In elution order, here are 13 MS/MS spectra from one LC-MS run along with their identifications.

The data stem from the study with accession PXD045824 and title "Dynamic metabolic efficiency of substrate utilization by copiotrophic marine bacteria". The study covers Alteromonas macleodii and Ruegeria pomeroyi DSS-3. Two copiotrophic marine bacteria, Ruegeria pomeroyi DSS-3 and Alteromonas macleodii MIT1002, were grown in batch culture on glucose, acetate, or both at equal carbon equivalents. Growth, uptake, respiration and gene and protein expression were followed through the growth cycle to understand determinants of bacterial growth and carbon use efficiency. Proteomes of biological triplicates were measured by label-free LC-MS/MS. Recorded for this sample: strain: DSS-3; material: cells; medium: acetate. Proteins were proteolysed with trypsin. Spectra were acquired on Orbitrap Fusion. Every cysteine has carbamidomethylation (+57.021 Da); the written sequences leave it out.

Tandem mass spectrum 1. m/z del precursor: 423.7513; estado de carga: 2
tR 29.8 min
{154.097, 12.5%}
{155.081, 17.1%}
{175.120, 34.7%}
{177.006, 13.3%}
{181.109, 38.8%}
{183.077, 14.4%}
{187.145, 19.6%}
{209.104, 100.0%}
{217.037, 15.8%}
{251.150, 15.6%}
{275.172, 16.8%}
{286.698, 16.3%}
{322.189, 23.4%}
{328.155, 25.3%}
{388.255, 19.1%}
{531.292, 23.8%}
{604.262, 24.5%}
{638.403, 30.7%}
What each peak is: y3+ +GAK = 275.172 | y4+ +L = 388.255 | y6+ +HL = 638.403 | b2+ +HA = 209.104 | b3-H2O+ = 328.155 | a2+ = 181.109 | internal HL = 251.150 | internal AHL = 322.189
Ranking:
#1 HAHLLGAK (confidence 0.90)
Protein's organism: Ruegeria pomeroyi

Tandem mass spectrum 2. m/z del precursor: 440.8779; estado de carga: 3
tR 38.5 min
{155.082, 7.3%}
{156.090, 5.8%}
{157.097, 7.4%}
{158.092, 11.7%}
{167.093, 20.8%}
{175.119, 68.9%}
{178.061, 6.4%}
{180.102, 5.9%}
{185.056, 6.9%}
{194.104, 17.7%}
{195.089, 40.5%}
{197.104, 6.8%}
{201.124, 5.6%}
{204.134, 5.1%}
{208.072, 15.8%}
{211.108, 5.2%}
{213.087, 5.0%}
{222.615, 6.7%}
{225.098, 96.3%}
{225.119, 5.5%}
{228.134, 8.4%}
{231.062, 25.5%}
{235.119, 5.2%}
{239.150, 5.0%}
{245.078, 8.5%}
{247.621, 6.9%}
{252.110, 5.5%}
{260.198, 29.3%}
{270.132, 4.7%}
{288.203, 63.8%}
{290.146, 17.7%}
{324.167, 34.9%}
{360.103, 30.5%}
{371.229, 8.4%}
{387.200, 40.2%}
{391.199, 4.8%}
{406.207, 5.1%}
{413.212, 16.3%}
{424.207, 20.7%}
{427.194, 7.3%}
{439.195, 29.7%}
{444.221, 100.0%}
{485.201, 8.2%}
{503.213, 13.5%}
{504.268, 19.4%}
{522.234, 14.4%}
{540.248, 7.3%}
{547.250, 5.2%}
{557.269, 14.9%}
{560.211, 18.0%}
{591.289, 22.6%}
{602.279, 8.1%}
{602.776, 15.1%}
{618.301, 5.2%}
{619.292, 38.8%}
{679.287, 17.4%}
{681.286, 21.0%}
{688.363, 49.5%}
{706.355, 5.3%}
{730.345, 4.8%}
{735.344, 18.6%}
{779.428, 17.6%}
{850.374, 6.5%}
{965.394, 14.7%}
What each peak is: y1+ +R = 175.119 | y2+ +D = 290.146 | y3+ +P = 387.200 | y3++ = 194.104 | y4+ +G = 444.221 | y4++ = 222.615 | y5+ +F = 591.289 | y7+ +GS = 735.344 | y8+ +D = 850.374 | y9+ +D = 965.394 | y10++ +K = 547.250 | b2+ +VQ = 228.134 | b7+ = 730.345 | y1-NH3+ = 158.092 | y4-NH3+ = 427.194 | y11-H2O++ = 602.279 | b2-NH3+ = 211.108
Ranking:
#1 VQKDDGSFGPDR (confidence 0.99)
Protein's organism: Ruegeria pomeroyi
Likely interfering peptide: SHVDTCDDELK (3+, m/z 440.19): b2+ = 225.098 | y2+ = 260.198 | b3+ = 324.167 | b4+ = 439.195 | y4+ = 504.268 | y5+ = 619.292

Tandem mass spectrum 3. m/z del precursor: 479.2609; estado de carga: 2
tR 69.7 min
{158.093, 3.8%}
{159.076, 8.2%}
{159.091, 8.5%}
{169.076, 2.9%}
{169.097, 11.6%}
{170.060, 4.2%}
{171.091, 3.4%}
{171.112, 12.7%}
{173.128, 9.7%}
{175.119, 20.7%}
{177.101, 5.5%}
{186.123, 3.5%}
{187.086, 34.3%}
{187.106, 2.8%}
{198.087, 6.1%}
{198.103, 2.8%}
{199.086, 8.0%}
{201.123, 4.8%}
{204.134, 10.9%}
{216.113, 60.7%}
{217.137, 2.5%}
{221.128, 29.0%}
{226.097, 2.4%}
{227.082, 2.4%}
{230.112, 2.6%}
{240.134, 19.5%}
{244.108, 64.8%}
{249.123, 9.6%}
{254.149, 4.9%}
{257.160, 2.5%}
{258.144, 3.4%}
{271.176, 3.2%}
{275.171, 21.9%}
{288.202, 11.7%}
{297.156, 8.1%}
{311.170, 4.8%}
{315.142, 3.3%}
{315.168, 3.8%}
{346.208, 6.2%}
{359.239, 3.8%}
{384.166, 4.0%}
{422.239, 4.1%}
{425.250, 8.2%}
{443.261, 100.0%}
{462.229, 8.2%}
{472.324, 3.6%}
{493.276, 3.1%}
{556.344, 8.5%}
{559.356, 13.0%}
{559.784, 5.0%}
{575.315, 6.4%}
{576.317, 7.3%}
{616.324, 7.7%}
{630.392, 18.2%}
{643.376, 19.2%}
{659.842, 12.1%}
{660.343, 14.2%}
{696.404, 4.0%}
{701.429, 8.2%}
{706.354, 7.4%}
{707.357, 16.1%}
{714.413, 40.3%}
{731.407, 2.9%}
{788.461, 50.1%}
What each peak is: y2+ +GK = 204.134 | y3+ +A = 275.171 | y4+ +A = 346.208 | y5+ +P = 443.261 | y6+ +I = 556.344 | y7+ +S = 643.376 | y8+ +A = 714.413 | b2+ +GW = 244.108 | b3+ +A = 315.142 | y2-H2O+ = 186.123 | y2-NH3+ = 187.106 | y3-H2O+ = 257.160 | y3-NH3+ = 258.144 | y8-H2O+ = 696.404 | b2-H2O+ = 226.097 | b4-H2O+ = 384.166 | a2+ = 216.113 | internal AS = 159.076 | internal PA = 169.097 | internal SI-CO = 173.128 | internal SI = 201.123 | internal PAA = 240.134 | internal PAAG = 297.156 | W immonium = 159.091
Ranking:
#1 GWASIPAAGK (confidence 0.99)
Protein's organism: Ruegeria pomeroyi
Likely interfering peptide: AVSAASLALR (2+, m/z 479.79): b2+ = 171.112 | y1+ = 175.119 | y2+ = 288.202 | y3+ = 359.239 | y4+ = 472.324 | y5+ = 559.356 | y6+ = 630.392 | y7+ = 701.429 | y8+ = 788.461

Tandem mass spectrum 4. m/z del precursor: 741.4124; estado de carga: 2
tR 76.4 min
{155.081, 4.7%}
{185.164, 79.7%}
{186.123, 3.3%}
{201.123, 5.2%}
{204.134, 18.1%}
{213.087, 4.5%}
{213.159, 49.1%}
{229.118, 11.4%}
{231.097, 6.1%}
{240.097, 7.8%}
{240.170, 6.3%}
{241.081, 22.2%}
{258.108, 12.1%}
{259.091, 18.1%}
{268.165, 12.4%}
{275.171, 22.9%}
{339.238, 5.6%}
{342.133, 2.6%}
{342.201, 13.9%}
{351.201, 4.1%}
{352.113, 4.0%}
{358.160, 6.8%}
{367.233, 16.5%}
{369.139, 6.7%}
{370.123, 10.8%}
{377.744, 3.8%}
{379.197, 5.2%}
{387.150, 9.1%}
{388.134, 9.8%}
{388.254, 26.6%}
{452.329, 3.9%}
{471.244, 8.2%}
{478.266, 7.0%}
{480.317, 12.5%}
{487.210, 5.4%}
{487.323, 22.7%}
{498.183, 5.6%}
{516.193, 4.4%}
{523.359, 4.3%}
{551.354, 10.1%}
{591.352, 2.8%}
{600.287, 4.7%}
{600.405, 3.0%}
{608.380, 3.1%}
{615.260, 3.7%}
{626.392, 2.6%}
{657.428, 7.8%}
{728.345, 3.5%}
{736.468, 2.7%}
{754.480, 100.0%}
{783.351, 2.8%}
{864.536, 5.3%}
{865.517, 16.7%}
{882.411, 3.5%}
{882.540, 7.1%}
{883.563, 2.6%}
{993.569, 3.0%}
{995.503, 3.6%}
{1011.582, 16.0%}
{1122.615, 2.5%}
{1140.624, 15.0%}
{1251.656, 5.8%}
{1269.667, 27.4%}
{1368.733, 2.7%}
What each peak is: y2+ +GK = 204.134 | y3+ +A = 275.171 | y4+ +L = 388.254 | y5+ +V = 487.323 | y6+ +I = 600.405 | y7+ +G = 657.428 | y8+ +P = 754.480 | y8++ = 377.744 | y9+ +Q = 882.540 | y10+ +E = 1011.582 | y11+ +E = 1140.624 | y12+ +E = 1269.667 | y13+ +V = 1368.733 | b2+ +IV = 213.159 | b3+ +E = 342.201 | b4+ +E = 471.244 | b5+ +E = 600.287 | b6+ +Q = 728.345 | b8+ +PG = 882.411 | b9+ +I = 995.503 | y2-H2O+ = 186.123 | y9-NH3+ = 865.517 | y10-H2O+ = 993.569 | y11-H2O+ = 1122.615 | y12-H2O+ = 1251.656 | a2+ = 185.164 | internal PG = 155.081 | internal VE-CO = 201.123 | internal VE = 229.118 | internal EE-CO = 231.097 | internal EQ-H2O = 240.097 | internal EE-H2O = 241.081 | internal EQ = 258.108 | internal EE = 259.091 | internal PGI = 268.165 | internal VEE = 358.160 | internal PGIV = 367.233 | internal EEQ-H2O = 369.139 | internal EEE-H2O = 370.123 | internal EEQ = 387.150 | internal EEE = 388.134 | internal PGIVL = 480.317 | internal EEEQ = 516.193 | internal PGIVLA = 551.354
Ranking:
#1 IVEEEQPGIVLAGK (confidence 0.99)
Protein's organism: Ruegeria pomeroyi

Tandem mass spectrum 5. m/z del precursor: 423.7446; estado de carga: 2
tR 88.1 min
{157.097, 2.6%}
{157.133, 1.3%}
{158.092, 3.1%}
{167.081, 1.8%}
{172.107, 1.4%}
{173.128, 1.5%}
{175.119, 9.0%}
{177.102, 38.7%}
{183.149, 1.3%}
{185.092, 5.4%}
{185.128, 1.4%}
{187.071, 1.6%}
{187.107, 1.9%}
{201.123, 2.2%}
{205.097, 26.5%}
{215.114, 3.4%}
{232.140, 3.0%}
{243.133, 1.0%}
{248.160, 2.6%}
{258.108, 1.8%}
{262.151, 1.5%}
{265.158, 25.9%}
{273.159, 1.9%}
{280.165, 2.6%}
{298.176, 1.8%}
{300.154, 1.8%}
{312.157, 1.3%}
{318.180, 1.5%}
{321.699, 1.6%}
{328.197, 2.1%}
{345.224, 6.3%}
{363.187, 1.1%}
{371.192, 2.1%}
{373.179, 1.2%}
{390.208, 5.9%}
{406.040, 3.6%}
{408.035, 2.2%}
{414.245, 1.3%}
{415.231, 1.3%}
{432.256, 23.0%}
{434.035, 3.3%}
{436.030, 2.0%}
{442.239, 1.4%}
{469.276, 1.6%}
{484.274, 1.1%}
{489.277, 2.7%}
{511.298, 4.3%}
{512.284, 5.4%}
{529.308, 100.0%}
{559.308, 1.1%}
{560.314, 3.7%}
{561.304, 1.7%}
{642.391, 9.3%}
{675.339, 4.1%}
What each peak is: y1+ +R = 175.119 | y2+ +G = 232.140 | y3+ +I = 345.224 | y4+ +S = 432.256 | y5+ +P = 529.308 | y5++ = 265.158 | y6+ +L = 642.391 | y6++ = 321.699 | b2+ +GF = 205.097 | b3+ +L = 318.180 | b4+ +P = 415.231 | y1-NH3+ = 158.092 | y2-NH3+ = 215.114 | y3-NH3+ = 328.197 | y4-H2O+ = 414.245 | y5-H2O+ = 511.298 | y5-NH3+ = 512.284 | a2+ = 177.102 | internal PS-CO = 157.097 | internal PS-H2O = 167.081 | internal SI-CO = 173.128 | internal PS = 185.092 | internal SI = 201.123 | internal LPS-H2O = 280.165 | internal LPS = 298.176
Ranking:
#1 GFLPSIGR (confidence 0.99)
Protein's organism: Ruegeria pomeroyi
Likely interfering peptide: LAGELLDAVQSR (3+, m/z 424.57): b2+ = 185.128 | y2+ = 262.151 | b4+ = 371.192 | y3+ = 390.208 | b5+ = 484.274 | y4+ = 489.277 | y5+ = 560.314 | y6+ = 675.339

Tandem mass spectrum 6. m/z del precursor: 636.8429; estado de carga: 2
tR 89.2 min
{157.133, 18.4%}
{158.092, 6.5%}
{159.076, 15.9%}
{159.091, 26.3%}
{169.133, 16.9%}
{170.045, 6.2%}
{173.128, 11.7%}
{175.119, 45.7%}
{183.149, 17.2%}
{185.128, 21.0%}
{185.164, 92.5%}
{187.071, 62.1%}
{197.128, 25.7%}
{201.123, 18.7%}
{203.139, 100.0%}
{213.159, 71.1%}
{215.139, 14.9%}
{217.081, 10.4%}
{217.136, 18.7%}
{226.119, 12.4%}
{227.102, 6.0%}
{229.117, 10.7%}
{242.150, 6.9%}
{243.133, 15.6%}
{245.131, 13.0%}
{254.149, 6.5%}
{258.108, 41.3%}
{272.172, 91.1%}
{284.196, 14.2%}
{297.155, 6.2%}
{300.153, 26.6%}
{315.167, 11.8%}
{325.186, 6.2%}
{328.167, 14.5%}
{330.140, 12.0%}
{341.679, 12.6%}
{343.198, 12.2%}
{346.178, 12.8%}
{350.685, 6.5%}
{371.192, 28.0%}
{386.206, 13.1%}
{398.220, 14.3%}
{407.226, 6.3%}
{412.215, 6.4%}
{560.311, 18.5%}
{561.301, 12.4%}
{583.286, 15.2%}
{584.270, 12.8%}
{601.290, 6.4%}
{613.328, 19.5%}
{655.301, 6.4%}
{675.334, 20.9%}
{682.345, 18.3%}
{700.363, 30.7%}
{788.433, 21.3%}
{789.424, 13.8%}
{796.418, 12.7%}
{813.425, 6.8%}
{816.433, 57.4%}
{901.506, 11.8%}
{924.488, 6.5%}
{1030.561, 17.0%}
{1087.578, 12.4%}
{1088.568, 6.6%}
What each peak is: y2+ +LA = 203.139 | b2+ +IV = 213.159 | b3+ +A = 284.196 | b7+ = 613.328 | b8+ +S = 700.363 | y2-H2O+ = 185.128 | y4-H2O+ = 371.192 | b8-H2O+ = 682.345 | b9-NH3+ = 796.418 | a2+ = 185.164 | internal LAG = 242.150 | internal AGE = 258.108 | internal NSL-H2O = 297.155 | internal GEL = 300.153 | internal NSL = 315.167 | internal SGAN = 330.140
Ranking:
#1 IVASGANSLAGELA (confidence 0.90)
Protein's organism: Ruegeria pomeroyi

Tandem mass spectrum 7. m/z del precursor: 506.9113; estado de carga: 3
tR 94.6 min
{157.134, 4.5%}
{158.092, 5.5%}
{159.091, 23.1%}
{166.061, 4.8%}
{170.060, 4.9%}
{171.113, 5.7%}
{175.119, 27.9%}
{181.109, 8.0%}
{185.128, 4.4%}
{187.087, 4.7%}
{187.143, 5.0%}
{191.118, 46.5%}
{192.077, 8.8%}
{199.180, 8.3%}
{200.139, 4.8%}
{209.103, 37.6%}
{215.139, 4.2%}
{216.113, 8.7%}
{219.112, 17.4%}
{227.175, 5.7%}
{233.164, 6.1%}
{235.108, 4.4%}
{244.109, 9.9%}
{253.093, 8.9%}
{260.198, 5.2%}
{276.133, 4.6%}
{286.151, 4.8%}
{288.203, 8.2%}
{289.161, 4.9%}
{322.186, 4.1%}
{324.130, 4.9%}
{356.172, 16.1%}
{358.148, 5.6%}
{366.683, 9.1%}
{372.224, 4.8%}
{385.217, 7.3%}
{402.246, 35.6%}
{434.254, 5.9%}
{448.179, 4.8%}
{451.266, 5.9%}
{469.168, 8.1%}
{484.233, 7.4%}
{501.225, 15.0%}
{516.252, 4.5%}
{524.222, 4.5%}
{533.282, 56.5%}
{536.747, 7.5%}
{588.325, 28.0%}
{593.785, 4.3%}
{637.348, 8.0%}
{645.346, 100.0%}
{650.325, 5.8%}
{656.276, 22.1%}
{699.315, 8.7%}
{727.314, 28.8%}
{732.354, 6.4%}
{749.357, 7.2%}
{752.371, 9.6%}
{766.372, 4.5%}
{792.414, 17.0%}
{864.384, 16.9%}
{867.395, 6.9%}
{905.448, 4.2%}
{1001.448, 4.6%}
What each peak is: y1+ +R = 175.119 | y2+ +L = 288.203 | y3+ +N = 402.246 | y4+ +W = 588.325 | y5+ +G = 645.346 | y6+ +F = 792.414 | b2+ +AH = 209.103 | b3+ +F = 356.172 | b4+ +Q = 484.233 | b6+ +GD = 656.276 | b7+ +A = 727.314 | y1-NH3+ = 158.092 | y3-NH3+ = 385.217 | y4-NH3++ = 286.151 | b5-NH3+ = 524.222 | a2+ = 181.109 | internal GW-CO = 216.113 | internal GW = 244.109 | internal FQ = 276.133 | internal GWN = 358.148 | internal FQGD = 448.179 | W immonium = 159.091
Ranking:
#1 AHFQGDAFGWNLR (confidence 0.99)
Protein's organism: Ruegeria pomeroyi
Likely interfering peptide: AFLLAHDTDPFNR (3+, m/z 506.26): b2+ = 219.112 | y2+ = 289.161 | y4+ = 533.282 | y6+ = 749.357 | y7+ = 864.384 | y8+ = 1001.448

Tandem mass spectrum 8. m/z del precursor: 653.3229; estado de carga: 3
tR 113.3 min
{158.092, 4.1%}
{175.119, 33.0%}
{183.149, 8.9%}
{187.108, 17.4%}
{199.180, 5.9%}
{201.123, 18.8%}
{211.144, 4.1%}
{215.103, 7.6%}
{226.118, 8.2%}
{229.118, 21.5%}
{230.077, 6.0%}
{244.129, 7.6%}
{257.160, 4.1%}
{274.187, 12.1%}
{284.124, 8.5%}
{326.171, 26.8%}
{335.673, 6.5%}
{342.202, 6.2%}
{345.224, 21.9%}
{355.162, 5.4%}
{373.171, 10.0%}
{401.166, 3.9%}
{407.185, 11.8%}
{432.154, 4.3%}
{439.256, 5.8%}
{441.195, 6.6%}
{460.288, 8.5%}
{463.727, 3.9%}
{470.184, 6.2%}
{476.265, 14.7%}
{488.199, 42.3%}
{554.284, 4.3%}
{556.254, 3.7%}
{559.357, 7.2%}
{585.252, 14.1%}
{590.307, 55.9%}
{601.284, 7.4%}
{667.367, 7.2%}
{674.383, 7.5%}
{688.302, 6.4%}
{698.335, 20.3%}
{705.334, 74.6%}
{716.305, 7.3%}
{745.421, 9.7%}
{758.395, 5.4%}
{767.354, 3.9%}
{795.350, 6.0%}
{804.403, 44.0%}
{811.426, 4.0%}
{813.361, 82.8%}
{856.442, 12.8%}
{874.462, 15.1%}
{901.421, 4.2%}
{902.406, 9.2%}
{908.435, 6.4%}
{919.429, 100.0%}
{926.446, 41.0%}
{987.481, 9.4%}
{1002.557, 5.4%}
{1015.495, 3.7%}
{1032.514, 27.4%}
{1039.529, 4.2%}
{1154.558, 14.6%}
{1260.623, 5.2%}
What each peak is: y1+ +R = 175.119 | y2+ +V = 274.187 | y3+ +A = 345.224 | y4+ +M = 476.265 | y5+ +N = 590.307 | y6+ +D = 705.334 | y7+ +V = 804.403 | y8+ +D = 919.429 | y9+ +L = 1032.514 | y11+ +DI = 1260.623 | b2+ +DK = 244.129 | b3+ +E = 373.171 | b4+ +D = 488.199 | b5+ +P = 585.252 | b6+ +I = 698.335 | b7+ +D = 813.361 | b7++ = 407.185 | b8+ +I = 926.446 | b8++ = 463.727 | b9+ +L = 1039.529 | b10+ +D = 1154.558 | y1-NH3+ = 158.092 | y2-NH3+ = 257.160 | y6-NH3+ = 688.302 | y8-H2O+ = 901.421 | y8-NH3+ = 902.406 | y9-NH3+ = 1015.495 | b2-H2O+ = 226.118 | b3-H2O+ = 355.162 | b4-H2O+ = 470.184 | b5-H2O++ = 284.124 | b7-H2O+ = 795.350 | b8-H2O+ = 908.435 | internal PI-CO = 183.149 | internal DV-CO = 187.108 | internal ID-CO = 201.123 | internal PI = 211.144 | internal DV = 215.103 | internal ID = 229.118 | internal DN = 230.077 | internal DPI = 326.171 | internal IDI = 342.202 | internal DNMA = 432.154 | internal PIDI = 439.256 | internal DPID = 441.195 | internal PIDILD = 667.367
Ranking:
#1 DKEDPIDILDVDNMAVR (confidence 0.99)
Protein's organism: Ruegeria pomeroyi

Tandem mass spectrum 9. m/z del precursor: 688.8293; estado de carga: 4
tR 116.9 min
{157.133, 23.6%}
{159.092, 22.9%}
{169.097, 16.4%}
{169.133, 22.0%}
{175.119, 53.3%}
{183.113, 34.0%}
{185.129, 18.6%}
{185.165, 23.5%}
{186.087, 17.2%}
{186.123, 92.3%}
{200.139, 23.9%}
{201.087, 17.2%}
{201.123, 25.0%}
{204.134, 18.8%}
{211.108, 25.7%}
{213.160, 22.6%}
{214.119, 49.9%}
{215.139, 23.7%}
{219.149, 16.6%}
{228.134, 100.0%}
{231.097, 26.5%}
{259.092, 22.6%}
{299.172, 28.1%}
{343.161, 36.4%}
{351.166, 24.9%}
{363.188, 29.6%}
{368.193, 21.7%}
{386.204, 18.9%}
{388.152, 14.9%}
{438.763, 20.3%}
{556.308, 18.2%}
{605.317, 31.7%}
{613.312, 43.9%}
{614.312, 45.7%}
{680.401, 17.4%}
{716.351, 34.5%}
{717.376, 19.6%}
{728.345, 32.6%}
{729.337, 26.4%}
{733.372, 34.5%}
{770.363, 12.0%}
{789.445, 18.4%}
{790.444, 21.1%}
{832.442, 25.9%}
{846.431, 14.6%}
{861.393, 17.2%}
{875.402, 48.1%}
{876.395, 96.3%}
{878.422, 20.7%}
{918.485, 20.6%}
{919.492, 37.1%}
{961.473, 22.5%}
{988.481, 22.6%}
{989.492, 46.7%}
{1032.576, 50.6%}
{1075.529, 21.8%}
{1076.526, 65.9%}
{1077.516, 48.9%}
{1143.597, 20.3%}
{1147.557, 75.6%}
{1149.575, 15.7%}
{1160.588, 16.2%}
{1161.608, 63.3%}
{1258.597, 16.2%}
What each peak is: y3+ +TDK = 363.188 | y5+ +EL = 605.317 | y6+ +Q = 733.372 | y7+ +V = 832.442 | y8+ +E = 961.473 | b2+ +AK = 200.139 | b4+ +AD = 386.204 | b6+ +GI = 556.308 | b12+ = 1258.597 | y6-NH3+ = 716.351 | b2-NH3+ = 183.113 | b4-H2O+ = 368.193 | W immonium = 159.092
Ranking:
#1 AKADGISEDDQKFWEAEVQELTDK (confidence 0.90)
Protein's organism: Ruegeria pomeroyi

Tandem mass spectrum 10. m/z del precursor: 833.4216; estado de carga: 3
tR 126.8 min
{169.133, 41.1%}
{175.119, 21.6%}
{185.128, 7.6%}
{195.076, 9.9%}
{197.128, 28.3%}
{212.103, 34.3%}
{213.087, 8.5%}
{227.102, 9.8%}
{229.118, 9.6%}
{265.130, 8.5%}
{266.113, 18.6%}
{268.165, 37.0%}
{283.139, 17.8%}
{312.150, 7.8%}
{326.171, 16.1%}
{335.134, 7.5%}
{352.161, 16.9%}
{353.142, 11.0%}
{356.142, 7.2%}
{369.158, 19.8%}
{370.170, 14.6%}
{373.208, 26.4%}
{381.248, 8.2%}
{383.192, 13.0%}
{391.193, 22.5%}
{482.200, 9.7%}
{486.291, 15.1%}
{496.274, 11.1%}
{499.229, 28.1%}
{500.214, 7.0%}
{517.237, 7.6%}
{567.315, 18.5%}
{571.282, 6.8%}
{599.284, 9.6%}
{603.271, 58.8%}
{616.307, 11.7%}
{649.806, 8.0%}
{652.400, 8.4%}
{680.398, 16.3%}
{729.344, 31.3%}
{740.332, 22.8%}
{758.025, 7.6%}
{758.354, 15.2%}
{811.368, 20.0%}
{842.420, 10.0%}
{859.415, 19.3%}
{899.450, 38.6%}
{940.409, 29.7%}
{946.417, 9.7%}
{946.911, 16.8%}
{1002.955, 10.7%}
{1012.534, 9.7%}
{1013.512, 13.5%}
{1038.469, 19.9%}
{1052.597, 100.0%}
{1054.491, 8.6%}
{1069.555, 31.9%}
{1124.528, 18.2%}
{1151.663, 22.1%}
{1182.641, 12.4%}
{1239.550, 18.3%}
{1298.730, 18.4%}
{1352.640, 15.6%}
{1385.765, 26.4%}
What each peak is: y1+ +R = 175.119 | y4+ +QMH = 571.282 | y6+ +GT = 729.344 | y7+ +L = 842.420 | y8+ +G = 899.450 | y9+ +L = 1012.534 | y10+ +G = 1069.555 | y11+ +L = 1182.641 | b7+ = 859.415
Ranking:
#1 YPEEINLPGMTALGLGLGTQMHR (confidence 0.90)
Protein's organism: Ruegeria pomeroyi

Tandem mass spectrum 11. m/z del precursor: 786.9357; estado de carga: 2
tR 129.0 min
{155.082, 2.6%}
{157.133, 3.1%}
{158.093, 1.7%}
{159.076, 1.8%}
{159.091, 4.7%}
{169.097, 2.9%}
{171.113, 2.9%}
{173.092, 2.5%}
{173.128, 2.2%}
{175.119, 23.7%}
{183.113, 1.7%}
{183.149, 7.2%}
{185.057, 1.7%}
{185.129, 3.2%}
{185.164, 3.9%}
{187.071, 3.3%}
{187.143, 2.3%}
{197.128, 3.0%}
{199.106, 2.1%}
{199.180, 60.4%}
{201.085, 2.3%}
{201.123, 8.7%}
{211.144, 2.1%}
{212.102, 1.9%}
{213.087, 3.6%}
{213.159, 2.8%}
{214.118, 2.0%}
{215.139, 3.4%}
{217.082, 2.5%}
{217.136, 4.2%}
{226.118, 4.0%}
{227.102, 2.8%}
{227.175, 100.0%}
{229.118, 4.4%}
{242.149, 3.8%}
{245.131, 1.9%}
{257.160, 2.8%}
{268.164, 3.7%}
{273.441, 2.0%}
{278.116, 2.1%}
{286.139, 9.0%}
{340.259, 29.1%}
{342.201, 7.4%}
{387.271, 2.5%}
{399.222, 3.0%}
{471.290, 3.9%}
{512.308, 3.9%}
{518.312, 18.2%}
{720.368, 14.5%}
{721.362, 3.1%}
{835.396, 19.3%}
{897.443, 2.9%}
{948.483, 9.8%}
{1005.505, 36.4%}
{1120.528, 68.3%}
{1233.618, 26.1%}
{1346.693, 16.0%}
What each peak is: y1+ +R = 175.119 | y3+ +LV = 387.271 | y4+ +M = 518.312 | y6+ +SD = 720.368 | y7+ +D = 835.396 | y8+ +L = 948.483 | y9+ +G = 1005.505 | y10+ +D = 1120.528 | y11+ +I = 1233.618 | y12+ +L = 1346.693 | b2+ +LL = 227.175 | b3+ +L = 340.259 | y1-NH3+ = 158.093 | y2-NH3+ = 257.160 | a2+ = 199.180 | internal GL = 171.113 | internal LV-CO = 185.164 | internal ID-CO = 201.123 | internal LV = 213.159 | internal ML-CO = 217.136 | internal ID = 229.118 | internal ML = 245.131 | internal IDG = 286.139 | internal LID = 342.201 | internal LIDG = 399.222
Ranking:
#1 LLLIDGLDSDMLVR (confidence 0.99)
Protein's organism: Ruegeria pomeroyi

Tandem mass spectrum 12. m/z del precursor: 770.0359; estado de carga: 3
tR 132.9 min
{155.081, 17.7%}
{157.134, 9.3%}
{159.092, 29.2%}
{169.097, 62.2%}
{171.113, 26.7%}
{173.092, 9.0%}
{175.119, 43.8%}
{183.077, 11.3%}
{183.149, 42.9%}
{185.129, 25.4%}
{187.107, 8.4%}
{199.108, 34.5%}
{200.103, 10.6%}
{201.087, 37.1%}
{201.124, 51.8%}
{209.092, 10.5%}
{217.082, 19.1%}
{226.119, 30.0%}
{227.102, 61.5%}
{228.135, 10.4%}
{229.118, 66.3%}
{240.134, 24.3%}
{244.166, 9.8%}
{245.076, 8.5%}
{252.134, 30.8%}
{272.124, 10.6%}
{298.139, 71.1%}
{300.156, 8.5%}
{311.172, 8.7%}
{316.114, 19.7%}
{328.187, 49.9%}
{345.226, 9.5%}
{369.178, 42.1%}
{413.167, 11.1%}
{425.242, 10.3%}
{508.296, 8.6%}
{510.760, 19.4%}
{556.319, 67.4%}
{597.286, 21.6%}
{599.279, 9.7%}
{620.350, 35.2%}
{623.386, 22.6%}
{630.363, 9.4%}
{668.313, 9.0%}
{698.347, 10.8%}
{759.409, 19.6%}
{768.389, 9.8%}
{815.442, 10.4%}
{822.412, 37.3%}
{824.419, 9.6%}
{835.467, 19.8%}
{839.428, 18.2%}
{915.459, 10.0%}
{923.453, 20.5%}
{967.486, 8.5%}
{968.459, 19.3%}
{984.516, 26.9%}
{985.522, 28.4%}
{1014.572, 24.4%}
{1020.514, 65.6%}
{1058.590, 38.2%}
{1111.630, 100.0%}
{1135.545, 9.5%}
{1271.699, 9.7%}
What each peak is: y1+ +R = 175.119 | y3+ +GL = 345.226 | y6+ +GAF = 620.350 | y8+ +SD = 822.412 | y9+ +T = 923.453 | y10+ +P = 1020.514 | y10++ = 510.760 | y11+ +D = 1135.545 | y13++ +EA = 668.313 | b2+ +DL = 229.118 | b3+ +V = 328.187 | a2+ = 201.124 | internal EAD = 316.114 | internal EADP = 413.167 | W immonium = 159.092
Ranking:
#1 DLVVAWMASEADPTSDGAFGLR (confidence 0.90)
Protein's organism: Ruegeria pomeroyi
Likely interfering peptide: LAAFQVEPQPIPPGSLMQLIR (3+, m/z 769.09): b2+ = 185.129 | b6+ = 630.363 | b7+ = 759.409 | b9+ = 984.516 | y9+ = 1014.572 | y10+ = 1111.630

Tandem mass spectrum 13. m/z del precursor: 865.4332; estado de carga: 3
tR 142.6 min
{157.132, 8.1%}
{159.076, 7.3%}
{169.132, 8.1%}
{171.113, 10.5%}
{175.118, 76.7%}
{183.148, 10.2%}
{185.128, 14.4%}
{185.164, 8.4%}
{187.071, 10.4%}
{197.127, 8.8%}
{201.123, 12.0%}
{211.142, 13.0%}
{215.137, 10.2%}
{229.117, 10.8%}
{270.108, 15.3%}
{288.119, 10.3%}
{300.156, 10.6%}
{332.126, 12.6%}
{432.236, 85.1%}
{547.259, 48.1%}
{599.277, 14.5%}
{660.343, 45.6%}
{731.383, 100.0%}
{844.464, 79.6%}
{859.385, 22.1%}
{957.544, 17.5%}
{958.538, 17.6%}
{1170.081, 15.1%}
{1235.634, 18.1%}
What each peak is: y1+ +R = 175.118 | y3+ +WA = 432.236 | y4+ +D = 547.259 | y5+ +L = 660.343 | y6+ +A = 731.383 | y7+ +L = 844.464 | y8+ +L = 957.544 | y10+ +DY = 1235.634 | b2+ +GE = 187.071 | b3+ +T = 288.119 | b3-H2O+ = 270.108 | a2+ = 159.076 | internal LA-CO = 157.132 | internal AV = 171.113 | internal LA = 185.128 | internal TI-H2O = 197.127 | internal VE-CO = 201.123 | internal TI = 215.137 | internal VE = 229.117 | internal AVE = 300.156 | internal PSM(+15.99) = 332.126
Ranking:
#1 GETINTPSM(+15.99)LAVEDYLLALDWAR (confidence 0.90)
Protein's organism: Ruegeria pomeroyi